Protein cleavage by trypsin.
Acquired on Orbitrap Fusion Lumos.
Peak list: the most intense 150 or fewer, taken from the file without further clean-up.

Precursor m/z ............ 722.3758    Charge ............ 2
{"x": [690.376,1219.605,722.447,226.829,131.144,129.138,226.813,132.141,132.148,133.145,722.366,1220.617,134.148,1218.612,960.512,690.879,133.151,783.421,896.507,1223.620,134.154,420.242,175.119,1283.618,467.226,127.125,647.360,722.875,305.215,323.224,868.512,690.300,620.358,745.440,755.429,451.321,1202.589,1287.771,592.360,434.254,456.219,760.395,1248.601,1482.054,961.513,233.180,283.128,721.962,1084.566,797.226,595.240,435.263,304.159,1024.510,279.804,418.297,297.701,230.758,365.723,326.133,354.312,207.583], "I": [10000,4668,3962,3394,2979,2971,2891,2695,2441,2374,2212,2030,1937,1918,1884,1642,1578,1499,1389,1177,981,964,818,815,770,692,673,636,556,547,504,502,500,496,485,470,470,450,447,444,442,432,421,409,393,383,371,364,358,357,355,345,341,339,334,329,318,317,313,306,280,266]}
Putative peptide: [TMTpro]-DSIYIPM[Oxidation]ER (prob. 90%)
Mods: a TMTpro tag on the N-terminus and oxidation on M7 | Monoisotopic mass: 1442.7400 Da | Mass error: -2.0 ppm | Explained intensity: 54% | Observed mass: 1442.737 Da | Residues whose order the peaks leave open: S2-I3, P6-M7
Fragment ions:
mz,ion
175.12,y1
304.16,y2
1024.51,y8
420.24,b1
620.36,b3
783.42,b4
896.51,b5
760.40,y6-CH4SO
960.51,y8-CH4SO
592.36,a3
755.43,a4
868.51,a5
690.38,p-CH4SO 2+
305.22,intact tag
127.13,reporter
129.14,reporter
131.14,reporter
132.14,reporter
132.15,reporter
133.15,reporter
133.15,reporter
134.15,reporter
134.15,reporter
690.88,p-CH4SO 2+ isotope
961.51,y8-CH4SO isotope